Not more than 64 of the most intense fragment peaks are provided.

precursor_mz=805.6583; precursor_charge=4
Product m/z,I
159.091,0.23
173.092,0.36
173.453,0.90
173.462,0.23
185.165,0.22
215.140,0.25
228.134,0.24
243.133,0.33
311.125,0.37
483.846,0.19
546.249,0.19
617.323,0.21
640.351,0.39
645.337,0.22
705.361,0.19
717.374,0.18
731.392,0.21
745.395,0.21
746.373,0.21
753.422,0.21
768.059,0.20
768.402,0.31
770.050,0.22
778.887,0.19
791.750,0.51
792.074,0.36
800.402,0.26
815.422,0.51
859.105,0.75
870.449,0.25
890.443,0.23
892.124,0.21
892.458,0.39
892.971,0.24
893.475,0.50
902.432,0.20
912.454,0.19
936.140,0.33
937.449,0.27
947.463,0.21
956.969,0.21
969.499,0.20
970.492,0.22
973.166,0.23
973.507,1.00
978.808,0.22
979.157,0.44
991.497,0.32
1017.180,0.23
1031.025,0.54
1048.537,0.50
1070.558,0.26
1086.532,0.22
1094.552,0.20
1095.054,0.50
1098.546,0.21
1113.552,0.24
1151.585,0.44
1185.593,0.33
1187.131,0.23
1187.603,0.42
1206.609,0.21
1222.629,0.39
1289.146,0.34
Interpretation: TAIEMVMAALQDPEHGVIKDTSEISAIGHR, high, 99%
Precursor error: -0.7 ppm | Matched intensity: 45% | Protein's organism: [Clostridium] asparagiforme | Residues whose order the peaks leave open: T1-A2, E4-M5, P13-K19, S22-E23, S25-R30
Ions assigned: 640.351 (y(6)+); 753.422 (y(7)+); 969.499 (y(9)+); 1070.558 (y(10)+); 1185.593 (y(11)+); 973.507 (y(18)++); 1031.025 (y(19)++); 1095.054 (y(20)++); 1151.585 (y(21)++); 768.059 (y(21)+++); 1187.131 (y(22)++); 791.750 (y(22)+++); 1222.629 (y(23)++); 815.422 (y(23)+++); 859.105 (y(24)+++); 892.124 (y(25)+++); 978.808 (y(27)+++); 173.092 (b(2)+); 546.249 (b(5)+); 645.337 (b(6)+); 705.361 (y(13)-NH3++); 1086.532 (y(20)-NH3++); 215.140 (internal IE-CO); 243.133 (internal IE); 892.458 (y(25)+++ M+1)

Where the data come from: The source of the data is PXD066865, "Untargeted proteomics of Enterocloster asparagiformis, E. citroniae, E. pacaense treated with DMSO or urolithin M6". Sample details: material: cell lysate; treatment: vehicle (DMSO); time: 4 h. Enzyme used for proteolysis: trypsin. Mass spectrometer used: Orbitrap Fusion.